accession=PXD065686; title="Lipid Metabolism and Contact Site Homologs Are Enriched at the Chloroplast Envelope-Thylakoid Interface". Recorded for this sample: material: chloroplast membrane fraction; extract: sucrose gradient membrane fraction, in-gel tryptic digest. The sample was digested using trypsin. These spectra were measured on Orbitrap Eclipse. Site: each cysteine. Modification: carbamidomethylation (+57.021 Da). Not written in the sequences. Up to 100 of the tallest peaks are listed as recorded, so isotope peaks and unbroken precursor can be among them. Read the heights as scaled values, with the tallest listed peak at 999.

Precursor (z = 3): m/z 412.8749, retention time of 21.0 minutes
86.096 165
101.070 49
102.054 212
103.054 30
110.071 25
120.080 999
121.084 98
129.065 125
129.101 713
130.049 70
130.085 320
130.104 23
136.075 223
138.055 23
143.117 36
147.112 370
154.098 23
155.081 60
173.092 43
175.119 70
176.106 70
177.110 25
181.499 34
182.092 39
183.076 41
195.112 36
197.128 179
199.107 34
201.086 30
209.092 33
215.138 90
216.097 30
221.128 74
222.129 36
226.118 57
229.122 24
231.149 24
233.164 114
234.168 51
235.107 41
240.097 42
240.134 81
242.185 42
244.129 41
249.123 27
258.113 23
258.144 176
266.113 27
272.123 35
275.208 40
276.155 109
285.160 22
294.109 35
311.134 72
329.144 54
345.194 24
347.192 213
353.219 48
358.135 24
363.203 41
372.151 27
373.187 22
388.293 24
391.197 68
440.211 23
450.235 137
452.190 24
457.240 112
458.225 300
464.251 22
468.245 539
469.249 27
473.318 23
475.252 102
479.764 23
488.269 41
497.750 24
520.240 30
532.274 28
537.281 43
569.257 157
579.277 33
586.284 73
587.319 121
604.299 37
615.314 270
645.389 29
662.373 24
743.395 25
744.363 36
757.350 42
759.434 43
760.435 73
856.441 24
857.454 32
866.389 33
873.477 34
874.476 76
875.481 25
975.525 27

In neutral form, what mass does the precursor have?
1235.603 Da, obtained as 3 × (m/z − 1.00728).

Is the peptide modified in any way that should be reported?
No modifications to list.

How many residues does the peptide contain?
10 residues long.

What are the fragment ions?
120.080 Imm-F; 129.101 y(1)-18; 468.245 b(4)-18; 147.112 y(1); 130.085 y(1)-17; 458.225 y(4)-17; 615.314 b(5)-18; 347.192 y(3); 102.054 a(1); 258.144 y(2)-18; 86.096 Imm-L/I; 457.240 y(4)-18; 276.155 y(2); 475.252 y(4); 121.084 Imm-F isotope; 215.138 a(2); 586.284 y(5)-18; 311.134 int(EQA-18); 391.197 int(KDF); 329.144 int(EQA); 101.070 Imm-Q; 353.219 b(3)-18; 173.092 int(AE-28); 242.185 int(IK); 244.129 int(KD); 183.076 int(AE-18); 604.299 y(5); 744.363 b(6)-18; 866.389 y(7); 520.240 int(KDFE); 201.086 int(AE); 469.249 b(4)-18 isotope; 229.122 y(4)-18(2+); 497.750 y(8)(2+); 130.104 y(1)-18 isotope

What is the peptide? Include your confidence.
EIKDFEQAEK
Assignment confidence: firm, 99%

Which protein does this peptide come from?
Pentatricopeptide repeat-containing protein (KIW84_014756, A0A9D5BNI2, Pisum sativum), residues 158 to 167.